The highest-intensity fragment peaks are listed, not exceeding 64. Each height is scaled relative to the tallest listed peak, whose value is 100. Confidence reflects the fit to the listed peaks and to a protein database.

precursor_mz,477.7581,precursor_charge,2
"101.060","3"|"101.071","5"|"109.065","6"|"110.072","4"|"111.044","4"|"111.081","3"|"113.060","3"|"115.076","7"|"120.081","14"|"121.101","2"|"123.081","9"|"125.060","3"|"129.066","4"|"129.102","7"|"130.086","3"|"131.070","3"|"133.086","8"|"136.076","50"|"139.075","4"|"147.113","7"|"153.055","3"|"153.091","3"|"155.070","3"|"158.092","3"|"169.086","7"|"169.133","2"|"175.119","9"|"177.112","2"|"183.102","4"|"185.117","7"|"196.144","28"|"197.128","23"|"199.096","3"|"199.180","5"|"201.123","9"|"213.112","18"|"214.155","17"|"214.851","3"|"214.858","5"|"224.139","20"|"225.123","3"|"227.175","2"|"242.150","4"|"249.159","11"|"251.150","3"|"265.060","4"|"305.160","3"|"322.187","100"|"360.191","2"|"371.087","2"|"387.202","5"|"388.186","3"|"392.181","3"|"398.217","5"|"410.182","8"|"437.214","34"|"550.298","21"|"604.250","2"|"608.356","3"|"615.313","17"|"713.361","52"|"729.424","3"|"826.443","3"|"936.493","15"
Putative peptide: QLYIDFR (confident, 99%)
Modified residues: none
Precursor mass error: +4.8 ppm
Intensity explained: 58%
Backbone bonds with an ion: 6 of 6
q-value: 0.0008
Protein match: Transforming growth factor beta-1 proprotein (TGFB1, P01137)
Residues: 297-303
Protein's organism: Homo sapiens
Neutral mass: 953.502 Da
Stretches of unproven order: none
Marked peaks: y2 at 322.187, y5 at 713.361, imm. Y at 136.076, y3 at 437.214, y4 at 550.298, b2-H2O at 224.139, b5-H2O at 615.313, a2 at 214.155, imm. F at 120.081, y1 at 175.119, b3-H2O at 387.202, a1 at 101.071, b2 at 242.150, y2-NH3 at 305.160, b2-NH3 at 225.123, b3-NH3 at 388.186, y1-NH3 at 158.092, int(YID) at 392.181, y6 at 826.443

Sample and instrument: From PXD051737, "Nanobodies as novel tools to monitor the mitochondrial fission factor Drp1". Sample organism: Homo sapiens. Recorded for this sample: strain: U2OS; material: cell lysate pull-down (bound fraction); extract: nanotrap immunoprecipitation. Proteolysis: trypsin. Data were collected on Q Exactive HF. Peaks come from MaxQuant's processed lists, in which most multiply charged fragments are given as 1+.